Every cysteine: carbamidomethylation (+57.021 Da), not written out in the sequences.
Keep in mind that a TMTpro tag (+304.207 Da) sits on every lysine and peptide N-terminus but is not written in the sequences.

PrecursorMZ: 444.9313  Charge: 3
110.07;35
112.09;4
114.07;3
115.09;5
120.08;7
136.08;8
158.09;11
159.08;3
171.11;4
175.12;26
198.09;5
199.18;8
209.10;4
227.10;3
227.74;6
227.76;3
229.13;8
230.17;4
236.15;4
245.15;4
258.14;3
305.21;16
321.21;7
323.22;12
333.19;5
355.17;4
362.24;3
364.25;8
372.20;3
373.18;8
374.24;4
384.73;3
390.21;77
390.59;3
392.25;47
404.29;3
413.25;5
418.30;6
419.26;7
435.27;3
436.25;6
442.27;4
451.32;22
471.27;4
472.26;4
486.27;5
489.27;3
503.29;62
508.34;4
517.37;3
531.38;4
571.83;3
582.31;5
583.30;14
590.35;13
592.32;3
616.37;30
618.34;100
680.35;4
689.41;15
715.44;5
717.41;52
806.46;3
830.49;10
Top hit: SPEVLLGSAR - 99%
PTMs: only the fixed ones
Formula: C52[13C]7H102N14[15N]2O18
Calculated mass: 1331.7734 Da
Share of listed intensity explained: 69%
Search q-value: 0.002
What each peak is: 618.34 b3; 390.21 y4; 503.29 y5; 717.41 b4; 392.25 b1; 616.37 y6; 175.12 y1; 305.21 cleaved tag; 689.41 a4; 590.35 a3; 158.09 y1-NH3; 830.49 b5; 364.25 a1; 229.13 y2-NH3; 373.18 y4-NH3; 333.19 y3; 715.44 y7; 486.27 y5-NH3; 112.09 imm. R-NH3; 471.27 y9²⁺; 171.11 int(LG); 227.10 int(PE); 372.20 y4-H2O; 258.14 int(LGS); 159.08 int(SA)

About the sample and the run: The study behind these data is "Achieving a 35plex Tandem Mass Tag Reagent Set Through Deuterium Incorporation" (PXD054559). The sample is from Homo sapiens. Protein digestion was performed with trypsin. Fragmentation = HCD.